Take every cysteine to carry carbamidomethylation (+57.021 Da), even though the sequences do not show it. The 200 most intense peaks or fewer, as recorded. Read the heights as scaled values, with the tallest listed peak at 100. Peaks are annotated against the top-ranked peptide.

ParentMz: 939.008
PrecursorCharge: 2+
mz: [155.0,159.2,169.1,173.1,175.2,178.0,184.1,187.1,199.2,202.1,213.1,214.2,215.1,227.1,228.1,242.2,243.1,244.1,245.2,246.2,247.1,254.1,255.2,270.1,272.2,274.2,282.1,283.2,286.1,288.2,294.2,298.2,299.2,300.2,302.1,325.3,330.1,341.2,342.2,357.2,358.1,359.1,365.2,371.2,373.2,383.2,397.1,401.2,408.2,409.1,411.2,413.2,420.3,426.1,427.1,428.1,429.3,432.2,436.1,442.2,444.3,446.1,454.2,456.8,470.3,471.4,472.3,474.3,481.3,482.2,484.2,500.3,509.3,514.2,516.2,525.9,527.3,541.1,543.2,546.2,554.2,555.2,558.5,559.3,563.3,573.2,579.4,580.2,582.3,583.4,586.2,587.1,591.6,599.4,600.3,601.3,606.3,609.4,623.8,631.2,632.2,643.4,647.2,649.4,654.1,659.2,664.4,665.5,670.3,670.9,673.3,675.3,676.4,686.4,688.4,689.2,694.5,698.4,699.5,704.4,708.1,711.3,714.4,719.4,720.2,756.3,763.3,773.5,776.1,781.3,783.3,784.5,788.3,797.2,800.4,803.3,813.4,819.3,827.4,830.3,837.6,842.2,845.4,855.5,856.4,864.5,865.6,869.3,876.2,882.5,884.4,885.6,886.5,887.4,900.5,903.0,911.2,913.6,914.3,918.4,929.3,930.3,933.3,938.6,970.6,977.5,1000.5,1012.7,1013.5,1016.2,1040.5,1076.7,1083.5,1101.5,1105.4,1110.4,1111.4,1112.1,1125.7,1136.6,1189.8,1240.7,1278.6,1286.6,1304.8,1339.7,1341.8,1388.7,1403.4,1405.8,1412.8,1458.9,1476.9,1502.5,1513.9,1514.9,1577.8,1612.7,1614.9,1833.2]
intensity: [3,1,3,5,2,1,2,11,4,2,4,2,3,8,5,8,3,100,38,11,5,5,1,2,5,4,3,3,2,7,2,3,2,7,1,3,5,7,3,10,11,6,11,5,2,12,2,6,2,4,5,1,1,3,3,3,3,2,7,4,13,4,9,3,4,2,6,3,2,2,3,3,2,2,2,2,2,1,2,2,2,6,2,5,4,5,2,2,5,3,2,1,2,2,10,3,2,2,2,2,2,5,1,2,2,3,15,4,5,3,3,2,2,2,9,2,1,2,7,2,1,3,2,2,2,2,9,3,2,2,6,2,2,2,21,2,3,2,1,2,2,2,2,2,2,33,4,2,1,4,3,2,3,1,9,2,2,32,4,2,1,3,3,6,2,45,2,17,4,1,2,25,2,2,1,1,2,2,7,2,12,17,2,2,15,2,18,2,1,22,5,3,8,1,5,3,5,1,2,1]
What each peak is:
288.2 → y2
563.3 → y4
664.4 → y5
763.3 → y6
864.5 → y7
977.5 → y8
1076.7 → y9
1189.8 → y10
1304.8 → y11
1405.8 → y12
1476.9 → y13
1577.8 → y14
187.1 → b2
300.2 → b3
401.2 → b4
472.3 → b5
573.2 → b6
688.4 → b7
900.5 → b9
1458.9 → y13-H2O
169.1 → b2-H2O
282.1 → b3-H2O
383.2 → b4-H2O
454.2 → b5-H2O
555.2 → b6-H2O
670.3 → b7-H2O
882.5 → b9-H2O
272.2 → a3
444.3 → a5
773.5 → a8
665.5 → y5 13C
689.2 → b7 13C
865.6 → y7 13C
Sequence: EGITATDLVLTVTQM[Oxidation]LR
Conf.: 99%
Alternatives: none in contention
Elemental formula: C80H141N21O28S | Explained intensity: 32% | Stretches of unproven order: E1-G2, Q14-M15, L16-R17

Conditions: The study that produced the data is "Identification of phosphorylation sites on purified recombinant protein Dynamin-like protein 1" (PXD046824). Sampled organism(s): Homo sapiens. Experimental condition: material: purified recombinant Drp1 protein; extract: in-gel trypsin digest. Mass spectrometer: Orbitrap Fusion. MS2 resolution: low (0.5 m/z tolerance).